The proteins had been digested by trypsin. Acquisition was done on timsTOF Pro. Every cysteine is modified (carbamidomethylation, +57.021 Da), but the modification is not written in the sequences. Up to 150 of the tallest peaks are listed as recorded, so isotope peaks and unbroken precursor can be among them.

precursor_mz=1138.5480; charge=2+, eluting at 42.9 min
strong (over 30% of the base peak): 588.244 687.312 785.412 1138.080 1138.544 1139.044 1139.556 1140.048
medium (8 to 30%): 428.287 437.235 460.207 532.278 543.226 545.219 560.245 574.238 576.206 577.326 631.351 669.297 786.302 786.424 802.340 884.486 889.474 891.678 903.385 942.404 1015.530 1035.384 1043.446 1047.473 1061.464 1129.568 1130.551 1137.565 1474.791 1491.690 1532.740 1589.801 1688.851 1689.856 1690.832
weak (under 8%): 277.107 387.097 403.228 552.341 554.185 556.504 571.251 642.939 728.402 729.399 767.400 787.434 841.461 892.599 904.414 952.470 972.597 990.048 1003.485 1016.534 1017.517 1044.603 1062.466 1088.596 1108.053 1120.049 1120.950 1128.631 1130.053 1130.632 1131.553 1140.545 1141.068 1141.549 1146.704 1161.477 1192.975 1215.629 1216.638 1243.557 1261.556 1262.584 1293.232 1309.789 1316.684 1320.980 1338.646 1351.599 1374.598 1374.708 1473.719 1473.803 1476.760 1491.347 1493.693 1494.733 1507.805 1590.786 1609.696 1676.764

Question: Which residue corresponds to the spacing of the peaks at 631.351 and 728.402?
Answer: Delta = 97.051; match: proline (P) (residue mass 97.053).

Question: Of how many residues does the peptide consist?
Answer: It has 22 residues.

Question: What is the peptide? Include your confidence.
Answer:
  GGCEAIVDTGTSLMVGPVEEVR (prob. 99%)

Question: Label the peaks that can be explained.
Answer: 403.228 [y3], 532.278 [y4], 560.245 [a6], 588.244 [b6], 631.351 [y5], 669.297 [b7-H2O], 687.312 [b7], 728.402 [y6], 729.399 [y6 13C], 767.400 [y7-H2O], 785.412 [y7], 802.340 [b8], 884.486 [y8], 903.385 [b9], 942.404 [b10-H2O], 1015.530 [y9], 1016.534 [y9 13C], 1043.446 [b11-H2O], 1061.464 [b11], 1062.466 [b11 13C], 1130.053 [precursor-NH3^2+], 1138.544 [precursor^2+], 1139.044 [precursor^2+ 13C], 1139.556 [precursor^2+ 13C2], 1140.048 [precursor^2+ 13C3], 1215.629 [y11], 1216.638 [y11 13C], 1243.557 [b13-H2O], 1261.556 [b13], 1316.684 [y12], 1374.598 [b14-H2O], 1491.690 [b15], 1589.801 [y15], 1688.851 [y16], 1689.856 [y16 13C]

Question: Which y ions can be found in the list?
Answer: y3, y4, y5, y6, y7, y8, y9, y11, y12, y15 and y16.

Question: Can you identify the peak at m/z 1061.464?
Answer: The peak at m/z 1061.464 is the ion b11, which here means the first 11 residues (GGCEAIVDTGT), charge 1+.

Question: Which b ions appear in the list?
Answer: b6, b7, b8, b9, b11, b13 and b15.